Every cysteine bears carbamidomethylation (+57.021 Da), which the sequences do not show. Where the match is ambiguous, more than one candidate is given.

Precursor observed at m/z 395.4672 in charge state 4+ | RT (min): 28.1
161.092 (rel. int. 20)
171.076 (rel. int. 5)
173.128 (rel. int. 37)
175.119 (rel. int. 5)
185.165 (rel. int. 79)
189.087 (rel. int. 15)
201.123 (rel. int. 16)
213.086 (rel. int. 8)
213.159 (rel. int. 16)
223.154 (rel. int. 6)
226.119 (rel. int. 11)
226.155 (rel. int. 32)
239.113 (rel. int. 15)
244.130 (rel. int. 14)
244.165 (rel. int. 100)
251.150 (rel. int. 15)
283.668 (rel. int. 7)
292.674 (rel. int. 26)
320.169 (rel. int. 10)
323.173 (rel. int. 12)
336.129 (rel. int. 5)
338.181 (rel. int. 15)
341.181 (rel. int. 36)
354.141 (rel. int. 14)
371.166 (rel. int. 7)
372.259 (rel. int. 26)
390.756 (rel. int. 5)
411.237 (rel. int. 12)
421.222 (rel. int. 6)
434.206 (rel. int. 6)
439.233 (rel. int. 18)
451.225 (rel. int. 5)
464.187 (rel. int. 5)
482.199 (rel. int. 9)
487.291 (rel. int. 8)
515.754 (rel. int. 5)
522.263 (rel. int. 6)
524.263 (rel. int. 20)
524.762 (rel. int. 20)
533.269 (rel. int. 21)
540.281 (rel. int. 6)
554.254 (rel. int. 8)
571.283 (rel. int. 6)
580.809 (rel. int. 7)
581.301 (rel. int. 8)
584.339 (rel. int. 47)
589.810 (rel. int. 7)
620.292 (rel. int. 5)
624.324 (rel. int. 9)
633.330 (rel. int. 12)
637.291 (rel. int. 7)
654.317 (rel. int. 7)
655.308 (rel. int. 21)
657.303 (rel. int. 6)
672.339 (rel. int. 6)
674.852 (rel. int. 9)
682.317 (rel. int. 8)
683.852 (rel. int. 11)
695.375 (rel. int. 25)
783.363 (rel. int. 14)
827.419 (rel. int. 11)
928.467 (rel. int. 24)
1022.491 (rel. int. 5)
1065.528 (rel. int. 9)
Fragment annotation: 161.092 -> internal TS-CO, 171.076 -> internal TS-H2O, 173.128 -> internal VT-CO, 185.165 -> a(2), 189.087 -> internal TS, 201.123 -> internal VT, 213.086 -> internal PD, 213.159 -> b(2), 223.154 -> internal LH-CO, 226.119 -> internal QP, 226.155 -> y(2)-H2O, 239.113 -> internal HT, 244.130 -> internal DK, 244.165 -> y(2), 251.150 -> internal LH, 283.668 -> y(5)-H2O^2, 292.674 -> y(5)^2, 320.169 -> internal SLH-H2O, 336.129 -> internal HTD-H2O, 338.181 -> internal SLH, 341.181 -> internal PDK, 354.141 -> internal HTD, 372.259 -> y(3), 482.199 -> internal HTDQ, 487.291 -> y(4), 524.263 -> y(9)-H2O^2, 524.762 -> y(9)-NH3^2, 533.269 -> y(9)^2, 580.809 -> y(10)-H2O^2, 581.301 -> y(10)-NH3^2, 584.339 -> y(5), 589.810 -> y(10)^2, 624.324 -> y(11)-H2O^2, 633.330 -> y(11)^2, 674.852 -> y(12)-H2O^2, 683.852 -> y(12)^2, 695.375 -> y(6)-NH3, 827.419 -> y(7), 928.467 -> y(8), 1065.528 -> y(9)
Peptide: IVTSLHTDQPDKPK (99%)
PTMs: none
Chemical formula: C69H115N19O23
Theoretical neutral mass: 1577.8413 Da
Matched intensity: 80%
Source protein: Peptidase S16, lon-like protein (Rmet_0296, Q1LRP4)
Location: 148-161
Taxon: Cupriavidus metallidurans

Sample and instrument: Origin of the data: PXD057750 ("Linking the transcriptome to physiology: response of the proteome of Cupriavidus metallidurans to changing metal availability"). The sample under study is from Cupriavidus metallidurans CH34. Recorded for this sample: medium: Tris-buffered mineral salt medium with sodium gluconate. The sample was digested using trypsin. Fragmentation: HCD; instrument: Orbitrap Exploris 480.